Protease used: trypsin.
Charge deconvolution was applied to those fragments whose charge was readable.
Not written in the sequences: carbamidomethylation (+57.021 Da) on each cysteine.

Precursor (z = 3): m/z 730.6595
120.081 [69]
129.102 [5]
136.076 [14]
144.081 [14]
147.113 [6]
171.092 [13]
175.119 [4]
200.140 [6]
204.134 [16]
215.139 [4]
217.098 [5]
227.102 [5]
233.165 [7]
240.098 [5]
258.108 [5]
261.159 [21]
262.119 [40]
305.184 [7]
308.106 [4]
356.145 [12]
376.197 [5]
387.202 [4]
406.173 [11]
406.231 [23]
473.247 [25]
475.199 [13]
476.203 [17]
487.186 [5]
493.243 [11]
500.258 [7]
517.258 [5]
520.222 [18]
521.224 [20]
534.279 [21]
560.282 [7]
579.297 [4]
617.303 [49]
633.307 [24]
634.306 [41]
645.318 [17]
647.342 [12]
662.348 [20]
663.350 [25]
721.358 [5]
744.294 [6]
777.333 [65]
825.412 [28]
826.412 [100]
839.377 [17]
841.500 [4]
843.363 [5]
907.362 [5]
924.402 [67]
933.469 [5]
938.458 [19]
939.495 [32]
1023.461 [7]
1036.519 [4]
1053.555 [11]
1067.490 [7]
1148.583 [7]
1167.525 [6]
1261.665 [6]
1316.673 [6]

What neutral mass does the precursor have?
Mass (neutral) 2188.957 Da, computed as (m/z − 1.00728) × 3.

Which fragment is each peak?
120.081 immonium F; 136.076 immonium Y; 175.119 y1; 233.165 a2; 261.159 b2; 356.145 int. PEE; 376.197 y4; 473.247 y5; 487.186 int. PEEM; 560.282 y6; 617.303 y7; 744.294 int. PEEMEQ; 777.333 y8; 907.362 y9-NH3; 924.402 y9; 1023.461 y10; 1167.525 b9

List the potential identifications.
IFYPEEMEQVFCGSPSGGR (0.99)